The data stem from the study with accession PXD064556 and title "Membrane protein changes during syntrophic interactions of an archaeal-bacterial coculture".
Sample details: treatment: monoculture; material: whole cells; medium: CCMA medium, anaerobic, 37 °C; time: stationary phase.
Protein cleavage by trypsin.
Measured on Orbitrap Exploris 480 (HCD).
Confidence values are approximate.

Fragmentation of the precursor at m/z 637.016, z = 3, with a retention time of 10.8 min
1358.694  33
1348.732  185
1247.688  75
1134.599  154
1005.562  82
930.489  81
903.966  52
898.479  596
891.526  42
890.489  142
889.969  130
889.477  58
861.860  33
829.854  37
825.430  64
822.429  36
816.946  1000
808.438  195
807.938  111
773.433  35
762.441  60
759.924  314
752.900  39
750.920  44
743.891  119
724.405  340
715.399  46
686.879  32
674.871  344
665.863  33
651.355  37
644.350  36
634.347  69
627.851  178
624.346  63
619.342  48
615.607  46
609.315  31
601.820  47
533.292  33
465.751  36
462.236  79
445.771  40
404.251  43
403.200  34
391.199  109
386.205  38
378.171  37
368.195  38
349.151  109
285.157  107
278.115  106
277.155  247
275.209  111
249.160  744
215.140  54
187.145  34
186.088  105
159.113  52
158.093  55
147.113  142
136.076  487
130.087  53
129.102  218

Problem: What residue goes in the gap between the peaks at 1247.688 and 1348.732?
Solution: The distance between the peaks is 101.044, which fits the residue mass of threonine (T), 101.048.

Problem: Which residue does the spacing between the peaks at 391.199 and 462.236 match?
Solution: Subtraction gives 71.037, which matches the residue mass of alanine (A) (71.037).

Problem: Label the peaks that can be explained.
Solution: y1 +K at 147.11 | y2 +K at 275.21 | y3 +E at 404.25 | y4 +E at 533.29 | y5 +T at 634.35 | y6 +K at 762.44 | y7(2+) +K at 445.77 | y8 +D at 1005.56 | y9 +E at 1134.60 | y10 +I at 1247.69 | y10(2+) at 624.35 | y11 +T at 1348.73 | y11(2+) at 674.87 | y12(2+) +V at 724.41 | y13(2+) +A at 759.92 | y14(2+) +N at 816.95 | y15(2+) +Y at 898.48 | b2 +IY at 277.16 | b3 +N at 391.20 | b4 +A at 462.24 | y1-H2O at 129.10 | y1-NH3 at 130.09 | y11-H2O(2+) at 665.86 | y12-H2O(2+) at 715.40 | y13-H2O(2+) at 750.92 | y14-H2O(2+) at 807.94 | y14-NH3(2+) at 808.44 | y15-H2O(2+) at 889.48 | y15-NH3(2+) at 889.97 | a2 at 249.16 | int(NA-CO) at 158.09 | int(NA) at 186.09 | int(TI-CO) at 187.15 | int(TI) at 215.14 | int(YN) at 278.12 | int(NAV) at 285.16 | int(YNA) at 349.15 | int(NAVT) at 386.21 | Y immonium at 136.08

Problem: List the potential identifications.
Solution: IYNAVTIEDKKTEEKK
ID confidence: 0.99

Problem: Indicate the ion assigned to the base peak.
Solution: m/z 816.946 is due to y14(2+), that is, the last 14 residues (NAVTIEDKKTEEKK), charge 2+.